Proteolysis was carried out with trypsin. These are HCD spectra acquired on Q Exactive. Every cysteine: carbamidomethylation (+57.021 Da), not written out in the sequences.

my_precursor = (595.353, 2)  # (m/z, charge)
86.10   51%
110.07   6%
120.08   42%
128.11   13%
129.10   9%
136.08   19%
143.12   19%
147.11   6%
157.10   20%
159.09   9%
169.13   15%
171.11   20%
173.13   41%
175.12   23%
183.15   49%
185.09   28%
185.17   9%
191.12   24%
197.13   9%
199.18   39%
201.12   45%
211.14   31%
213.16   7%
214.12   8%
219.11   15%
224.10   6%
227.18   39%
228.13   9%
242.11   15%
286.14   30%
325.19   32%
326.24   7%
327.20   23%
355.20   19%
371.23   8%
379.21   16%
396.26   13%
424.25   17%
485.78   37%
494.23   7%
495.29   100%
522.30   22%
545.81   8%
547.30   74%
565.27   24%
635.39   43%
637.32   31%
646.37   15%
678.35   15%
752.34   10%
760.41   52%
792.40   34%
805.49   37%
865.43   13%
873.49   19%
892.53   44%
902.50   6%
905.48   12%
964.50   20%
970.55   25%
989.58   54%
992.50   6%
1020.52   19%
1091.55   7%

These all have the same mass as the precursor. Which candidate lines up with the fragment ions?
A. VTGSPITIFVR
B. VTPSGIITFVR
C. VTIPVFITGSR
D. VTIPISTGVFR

Best fit: B

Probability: 0.99
Assignments:
- y9^2+, 495.29
- y9, 989.58
- immonium L/I, 86.10
- b2, 201.12
- y8, 892.53
- y5, 635.39
- immonium F, 120.08
- a2, 173.13
- y7, 805.49
- y1, 175.12
- y4, 522.30
- int PSGI, 355.20
- int PSG, 242.11
- int SGII, 371.23
- y10^2+, 545.81
- int PSG-18, 224.10
Likely also present: VADINLADFGR, 2+, precursor 595.81. Ions: b2 171.11, b3 286.14, y3 379.21, y4 494.23, y5 565.27, y6 678.35, y7 792.40, y8 905.48, y9 1020.52, y10 1091.55